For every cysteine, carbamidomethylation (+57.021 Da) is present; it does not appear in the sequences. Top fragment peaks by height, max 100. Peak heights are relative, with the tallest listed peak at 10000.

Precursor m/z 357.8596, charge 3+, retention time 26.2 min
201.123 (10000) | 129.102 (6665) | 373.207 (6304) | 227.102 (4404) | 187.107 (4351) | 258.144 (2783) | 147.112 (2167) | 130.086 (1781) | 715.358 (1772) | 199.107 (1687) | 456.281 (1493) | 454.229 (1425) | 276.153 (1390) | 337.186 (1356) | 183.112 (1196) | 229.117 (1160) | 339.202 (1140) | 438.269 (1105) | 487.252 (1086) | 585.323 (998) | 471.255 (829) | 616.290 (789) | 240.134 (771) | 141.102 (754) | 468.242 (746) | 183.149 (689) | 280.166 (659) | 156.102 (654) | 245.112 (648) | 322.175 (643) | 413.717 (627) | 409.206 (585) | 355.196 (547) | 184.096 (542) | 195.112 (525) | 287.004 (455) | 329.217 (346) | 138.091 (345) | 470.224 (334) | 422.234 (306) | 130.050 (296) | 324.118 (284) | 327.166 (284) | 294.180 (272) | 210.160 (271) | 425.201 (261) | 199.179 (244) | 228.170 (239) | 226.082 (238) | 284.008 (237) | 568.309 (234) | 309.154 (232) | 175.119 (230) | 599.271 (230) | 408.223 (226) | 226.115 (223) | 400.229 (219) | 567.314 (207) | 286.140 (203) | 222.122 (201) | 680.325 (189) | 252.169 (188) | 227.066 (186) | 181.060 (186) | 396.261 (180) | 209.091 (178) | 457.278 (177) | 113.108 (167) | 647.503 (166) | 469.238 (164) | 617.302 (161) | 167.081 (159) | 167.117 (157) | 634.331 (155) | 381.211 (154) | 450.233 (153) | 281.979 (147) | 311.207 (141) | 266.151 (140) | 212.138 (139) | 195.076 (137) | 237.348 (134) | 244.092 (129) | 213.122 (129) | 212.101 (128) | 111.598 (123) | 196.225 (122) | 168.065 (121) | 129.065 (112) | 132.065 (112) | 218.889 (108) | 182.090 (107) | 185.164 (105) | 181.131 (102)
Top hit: DLKVENPEK
How sure: secure, 99%
Modified residues: none | Chemical formula: C46H78N12O17 | Calculated mass: 1070.5608 Da | Organism: Homo sapiens | Measured neutral mass: 1070.557 Da | Order not fixed by the main ion series: D1-L2
Ion assignments:
  129.102 y1-H2O
  130.086 y1-NH3
  147.112 y1
  187.107 y3^2
  199.107 internal-PE-CO
  201.123 a2
  209.091 internal-PE-H2O
  212.101 internal-NP
  226.082 internal-EN-H2O
  227.102 internal-PE
  228.170 internal-KV
  229.117 b2
  244.092 internal-EN
  258.144 y2-H2O
  276.153 y2
  329.217 a3
  339.202 b3-H2O
  355.196 y3-H2O
  373.207 y3
  413.717 y7-NH3^2
  422.234 y7^2
  438.269 b4-H2O
  454.229 b8-H2O^2
  456.281 b4
  469.238 y4-H2O
  470.224 y4-NH3
  471.255 internal-KVEN
  487.252 y4
  567.314 b5-H2O
  585.323 b5
  599.271 y5-NH3
  616.290 y5
  715.358 y6

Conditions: The sample analysed here came from Homo sapiens. Digestion protease: trypsin. Fragmentation method: HCD.